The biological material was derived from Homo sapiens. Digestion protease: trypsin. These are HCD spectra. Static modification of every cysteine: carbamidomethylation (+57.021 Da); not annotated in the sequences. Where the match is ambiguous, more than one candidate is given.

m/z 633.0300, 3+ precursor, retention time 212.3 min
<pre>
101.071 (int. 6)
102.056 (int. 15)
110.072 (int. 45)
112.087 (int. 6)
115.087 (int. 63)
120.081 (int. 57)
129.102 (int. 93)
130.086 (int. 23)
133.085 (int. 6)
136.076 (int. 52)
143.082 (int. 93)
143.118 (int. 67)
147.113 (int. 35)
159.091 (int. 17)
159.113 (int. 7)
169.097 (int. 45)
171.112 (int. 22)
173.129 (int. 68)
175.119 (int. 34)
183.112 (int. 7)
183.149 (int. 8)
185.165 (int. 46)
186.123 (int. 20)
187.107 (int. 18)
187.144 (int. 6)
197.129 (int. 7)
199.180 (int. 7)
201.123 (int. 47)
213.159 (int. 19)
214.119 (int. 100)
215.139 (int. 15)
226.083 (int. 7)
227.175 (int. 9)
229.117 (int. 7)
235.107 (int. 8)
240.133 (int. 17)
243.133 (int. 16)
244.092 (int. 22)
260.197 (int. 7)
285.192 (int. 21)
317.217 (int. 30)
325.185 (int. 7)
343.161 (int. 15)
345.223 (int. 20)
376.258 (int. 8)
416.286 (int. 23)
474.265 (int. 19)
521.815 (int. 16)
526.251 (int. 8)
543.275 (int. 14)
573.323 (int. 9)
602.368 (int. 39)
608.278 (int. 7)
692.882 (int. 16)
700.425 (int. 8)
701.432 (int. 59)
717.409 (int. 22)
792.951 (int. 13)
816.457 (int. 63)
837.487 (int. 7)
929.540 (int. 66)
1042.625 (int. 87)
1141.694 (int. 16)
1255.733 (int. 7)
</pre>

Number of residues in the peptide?
Number of residues: 18.

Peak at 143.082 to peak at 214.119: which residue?
The residue mass of alanine (A) is 71.037, which matches the gap of 71.037.

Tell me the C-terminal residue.
R, arginine.

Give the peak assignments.
* 175.119 = y1
* 345.223 = y3
* 474.265 = y4
* 701.432 = y6
* 816.457 = y7
* 929.540 = y8
* 1042.625 = y9
* 521.815 = y9++
* 1141.694 = y10
* 1255.733 = y11
* 792.951 = y14++
* 143.082 = b2
* 214.119 = b3
* 115.087 = a2
* 186.123 = a3
* 143.118 = internal-AV-CO
* 159.113 = internal-VS-CO
* 169.097 = internal-VS-H2O
* 171.112 = internal-AV
* 173.129 = internal-SL-CO
* 183.112 = internal-SL-H2O
* 185.165 = internal-VL-CO
* 187.107 = internal-VS
* 199.180 = internal-LL-CO
* 201.123 = internal-SL
* 213.159 = internal-VL
* 215.139 = internal-LE-CO
* 226.083 = internal-EN-H2O
* 227.175 = internal-LL
* 229.117 = internal-LD
* 243.133 = internal-LE
* 244.092 = internal-EN
* 343.161 = internal-ENV
* 102.056 = immonium E
* 112.087 = immonium R-NH3

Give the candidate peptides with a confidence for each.
1. AAAVSLENVLLDVKELGR 99%

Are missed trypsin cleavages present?
The missed-cleavage count is 1, with no cut after K14.

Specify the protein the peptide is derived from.
Formin-like protein 3 (FMNL3, Q8IVF7), residues 836 to 853.